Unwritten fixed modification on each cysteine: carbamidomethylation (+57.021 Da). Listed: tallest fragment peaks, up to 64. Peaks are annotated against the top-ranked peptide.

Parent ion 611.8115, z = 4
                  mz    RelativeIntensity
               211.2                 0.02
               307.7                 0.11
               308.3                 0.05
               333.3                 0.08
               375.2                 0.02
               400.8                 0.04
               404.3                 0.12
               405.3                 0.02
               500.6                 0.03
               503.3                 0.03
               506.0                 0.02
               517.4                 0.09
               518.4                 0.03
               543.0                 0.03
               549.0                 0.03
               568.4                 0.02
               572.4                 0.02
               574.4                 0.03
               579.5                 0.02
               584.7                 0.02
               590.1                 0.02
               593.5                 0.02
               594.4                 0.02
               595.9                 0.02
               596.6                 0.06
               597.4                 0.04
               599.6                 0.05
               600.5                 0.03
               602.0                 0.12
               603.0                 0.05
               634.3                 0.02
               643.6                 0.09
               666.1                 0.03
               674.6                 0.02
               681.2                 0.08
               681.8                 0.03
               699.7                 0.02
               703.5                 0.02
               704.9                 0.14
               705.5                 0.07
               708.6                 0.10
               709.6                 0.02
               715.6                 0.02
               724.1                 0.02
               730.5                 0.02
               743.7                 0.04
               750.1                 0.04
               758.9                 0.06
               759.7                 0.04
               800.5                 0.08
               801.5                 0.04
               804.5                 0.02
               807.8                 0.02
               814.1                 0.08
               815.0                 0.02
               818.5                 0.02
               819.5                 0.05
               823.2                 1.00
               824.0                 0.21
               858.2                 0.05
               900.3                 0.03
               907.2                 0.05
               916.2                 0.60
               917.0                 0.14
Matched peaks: 333.3 (y(3)), 404.3 (y(4)), 517.4 (y(5)), 307.7 (y(6)^2+), 800.5 (y(7)), 858.2 (y(15)^2+), 730.5 (b(6)), 579.5 (b(10)^2+), 708.6 (b(12)^2+), 758.9 (b(13)^2+), 823.2 (b(14)^2+), 916.2 (b(15)^2+), 704.9 (b(18)^3+), 405.3 (y(4) isotope), 518.4 (y(5) isotope), 801.5 (y(7) isotope)
Ranked matches:
* EDRDTITAVREETQWPLAGTR (very high)
Elemental formula: C103H166N32O37; Calculated mass: 2443.2092 Da; Error: +3.2 ppm; Explained intensity: 56%; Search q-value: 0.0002

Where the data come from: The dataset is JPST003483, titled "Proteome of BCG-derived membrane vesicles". The sample material stems from Mycobacterium tuberculosis variant bovis BCG. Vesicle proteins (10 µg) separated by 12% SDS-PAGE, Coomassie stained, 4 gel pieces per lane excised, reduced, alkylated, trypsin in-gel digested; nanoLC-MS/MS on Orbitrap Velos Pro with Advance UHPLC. Conditions of this sample: strain: BCG; material: membrane vesicles; extract: SDS-PAGE in-gel tryptic digest. The peptides result from digestion with trypsin. Note that the instrument was LTQ Orbitrap Velos Pro. MS2 resolution: low (0.5 m/z tolerance).